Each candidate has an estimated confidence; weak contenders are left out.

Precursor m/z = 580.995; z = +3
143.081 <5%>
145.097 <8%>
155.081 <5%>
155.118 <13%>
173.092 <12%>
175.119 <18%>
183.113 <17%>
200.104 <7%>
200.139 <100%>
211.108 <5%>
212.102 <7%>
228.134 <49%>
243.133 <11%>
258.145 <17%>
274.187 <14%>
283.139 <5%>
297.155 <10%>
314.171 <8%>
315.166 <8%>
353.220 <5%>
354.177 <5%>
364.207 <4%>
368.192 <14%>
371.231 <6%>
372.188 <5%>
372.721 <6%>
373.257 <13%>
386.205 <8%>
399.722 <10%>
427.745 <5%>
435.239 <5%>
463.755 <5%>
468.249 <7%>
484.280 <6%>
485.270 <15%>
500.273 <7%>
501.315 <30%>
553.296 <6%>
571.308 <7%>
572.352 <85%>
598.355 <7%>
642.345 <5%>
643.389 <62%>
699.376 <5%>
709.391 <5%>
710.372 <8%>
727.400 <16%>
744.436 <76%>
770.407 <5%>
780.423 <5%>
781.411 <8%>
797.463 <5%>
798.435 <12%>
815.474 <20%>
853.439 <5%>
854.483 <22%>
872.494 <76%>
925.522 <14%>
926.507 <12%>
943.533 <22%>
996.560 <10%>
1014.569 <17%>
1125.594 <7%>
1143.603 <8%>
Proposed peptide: NLSAVLEAAGATAAQVVR
Reliability: secure, 99%
Explained intensity: 88%
Assigned peaks: internal-AA = 143.081 | internal-AT-CO = 145.097 | internal-AT-H2O = 155.081 | internal-AT = 173.092 | y1 = 175.119 | internal-AQ = 200.104 | a2 = 200.139 | b2-NH3 = 211.108 | b2 = 228.134 | internal-LE = 243.133 | internal-SAV = 258.145 | y2 = 274.187 | b3-H2O = 297.155 | internal-LEA = 314.171 | b3 = 315.166 | y7-NH3++ = 364.207 | b4-H2O = 368.192 | internal-LSAV = 371.231 | internal-TAAQ = 372.188 | y7++ = 372.721 | y3 = 373.257 | b4 = 386.205 | y9-H2O++ = 427.745 | y10-NH3++ = 463.755 | b5-NH3 = 468.249 | b5 = 485.270 | y4 = 501.315 | y5 = 572.352 | b6 = 598.355 | y6 = 643.389 | b7-H2O = 709.391 | b7-NH3 = 710.372 | b7 = 727.400 | y7 = 744.436 | b8-H2O = 780.423 | b8-NH3 = 781.411 | y8-H2O = 797.463 | b8 = 798.435 | y8 = 815.474 | y9-H2O = 854.483 | y9 = 872.494 | y10-H2O = 925.522 | y10 = 943.533 | y11-H2O = 996.560 | y11 = 1014.569 | y12-H2O = 1125.594 | y12 = 1143.603

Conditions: The sample: organism: Synechococcus; treatment: cyanophage infection. Digestion of the proteins employed trypsin. Acquired on Q Exactive with HCD.